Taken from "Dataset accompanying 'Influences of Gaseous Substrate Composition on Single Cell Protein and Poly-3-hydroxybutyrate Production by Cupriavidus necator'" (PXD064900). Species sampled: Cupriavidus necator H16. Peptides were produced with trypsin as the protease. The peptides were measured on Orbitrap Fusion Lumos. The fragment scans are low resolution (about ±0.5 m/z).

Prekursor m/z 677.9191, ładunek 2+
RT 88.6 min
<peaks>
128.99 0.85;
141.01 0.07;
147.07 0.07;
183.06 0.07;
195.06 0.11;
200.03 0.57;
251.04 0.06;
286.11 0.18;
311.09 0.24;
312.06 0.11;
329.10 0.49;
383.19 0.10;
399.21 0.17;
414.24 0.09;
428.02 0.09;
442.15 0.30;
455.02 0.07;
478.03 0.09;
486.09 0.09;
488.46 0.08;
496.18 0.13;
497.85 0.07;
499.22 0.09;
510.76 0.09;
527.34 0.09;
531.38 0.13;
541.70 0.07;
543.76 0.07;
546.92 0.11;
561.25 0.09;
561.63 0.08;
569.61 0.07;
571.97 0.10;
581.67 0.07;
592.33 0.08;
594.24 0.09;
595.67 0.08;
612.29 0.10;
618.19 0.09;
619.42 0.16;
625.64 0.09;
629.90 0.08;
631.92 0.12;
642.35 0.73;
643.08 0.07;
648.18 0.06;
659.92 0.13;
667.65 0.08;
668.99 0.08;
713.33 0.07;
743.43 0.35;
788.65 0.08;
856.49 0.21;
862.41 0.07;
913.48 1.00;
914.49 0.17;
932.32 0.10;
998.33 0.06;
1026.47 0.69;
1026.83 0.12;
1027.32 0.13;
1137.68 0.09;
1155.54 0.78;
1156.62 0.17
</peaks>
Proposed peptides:
1) AKELGLTPLATIK (99%)
PTMs: none; Molecular formula: C62H111N15O18; Calculated mass: 1353.8232 Da; Error: +0.4 ppm; Intensity explained: 65%; Protein: Acetyl-CoA acetyltransferase (phaA, P14611); Location: 265-277; Order not shown by the fragments: A1-K2, P8-A10, T11-I12
What each peak is:
<peaks>
128.99 0.85 (y1-H2O+);
141.01 0.07 (unknown);
147.07 0.07 (y1+);
183.06 0.07 (b2-NH3+);
195.06 0.11 (unknown);
200.03 0.57 (b2+);
251.04 0.06 (unknown);
286.11 0.18 (unknown);
311.09 0.24 (b3-H2O+);
312.06 0.11 (unknown);
329.10 0.49 (b3+);
383.19 0.10 (unknown);
399.21 0.17 (unknown);
414.24 0.09 (a4+ or y4-H2O+);
428.02 0.09 (unknown);
442.15 0.30 (b4+);
455.02 0.07 (unknown);
478.03 0.09 (unknown);
486.09 0.09 (unknown);
488.46 0.08 (unknown);
496.18 0.13 (unknown);
497.85 0.07 (b10++);
499.22 0.09 (b5+);
510.76 0.09 (unknown);
527.34 0.09 (y5-H2O+);
531.38 0.13 (unknown);
541.70 0.07 (unknown);
543.76 0.07 (unknown);
546.92 0.11 (unknown);
561.25 0.09 (unknown);
561.63 0.08 (unknown);
569.61 0.07 (unknown);
571.97 0.10 (unknown);
581.67 0.07 (unknown);
592.33 0.08 (unknown);
594.24 0.09 (b6-H2O+);
595.67 0.08 (unknown);
612.29 0.10 (b6+);
618.19 0.09 (unknown);
619.42 0.16 (unknown);
625.64 0.09 (unknown);
629.90 0.08 (unknown);
631.92 0.12 (unknown);
642.35 0.73 (y6+);
643.08 0.07 (unknown);
648.18 0.06 (unknown);
659.92 0.13 (unknown);
667.65 0.08 (unknown);
668.99 0.08 (precursor-H2O++);
713.33 0.07 (b7+);
743.43 0.35 (y7+);
788.65 0.08 (unknown);
856.49 0.21 (y8+);
862.41 0.07 (unknown);
913.48 1.00 (y9+);
914.49 0.17 (y9+ isotope);
932.32 0.10 (unknown);
998.33 0.06 (unknown);
1026.47 0.69 (y10+);
1026.83 0.12 (unknown);
1027.32 0.13 (unknown);
1137.68 0.09 (unknown);
1155.54 0.78 (y11+);
1156.62 0.17 (y11+ isotope)
</peaks>